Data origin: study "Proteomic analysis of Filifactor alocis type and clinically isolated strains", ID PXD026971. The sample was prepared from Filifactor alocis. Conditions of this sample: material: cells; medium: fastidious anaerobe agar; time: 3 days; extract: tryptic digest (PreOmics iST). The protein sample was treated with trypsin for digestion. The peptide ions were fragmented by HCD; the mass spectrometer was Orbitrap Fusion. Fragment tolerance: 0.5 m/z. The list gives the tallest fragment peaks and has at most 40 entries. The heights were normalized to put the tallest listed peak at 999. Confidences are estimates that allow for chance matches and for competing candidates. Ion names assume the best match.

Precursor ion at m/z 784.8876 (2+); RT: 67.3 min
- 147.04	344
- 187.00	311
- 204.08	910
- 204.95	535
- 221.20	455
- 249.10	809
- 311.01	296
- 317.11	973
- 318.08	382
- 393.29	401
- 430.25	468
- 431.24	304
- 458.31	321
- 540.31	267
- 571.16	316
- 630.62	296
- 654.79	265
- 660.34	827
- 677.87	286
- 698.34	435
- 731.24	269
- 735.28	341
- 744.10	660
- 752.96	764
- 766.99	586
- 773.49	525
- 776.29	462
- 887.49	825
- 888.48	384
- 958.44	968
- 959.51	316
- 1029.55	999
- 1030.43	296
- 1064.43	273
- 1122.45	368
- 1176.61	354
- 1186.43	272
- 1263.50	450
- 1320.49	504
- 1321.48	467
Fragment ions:
147.04 y1 +K
204.08 y2 +G
317.11 y3 +L
430.25 y4 +I
660.34 y6 +TE
773.49 y7 +L
887.49 y8 +N
958.44 y9 +A
1029.55 y10 +A
1176.61 y11 +M[Oxidation]
1263.50 y12 +S
1320.49 y13 +G
249.10 b2 +M[Oxidation]T
540.31 b5 +GSM[Oxidation]
888.48 y8 isotope
959.51 y9 isotope
1030.43 y10 isotope
1321.48 y13 isotope
Proposed sequence: M[Oxidation]TGSM[Oxidation]AANLTEILGK, probability 99%
Modifications: oxidation on M1 and oxidation on M5; Monoisotopic mass: 1567.7586 Da; Precursor error: +1.3 ppm; Neutral mass: 1567.761 Da; Stretches of unproven order: M1-T2, T10-E11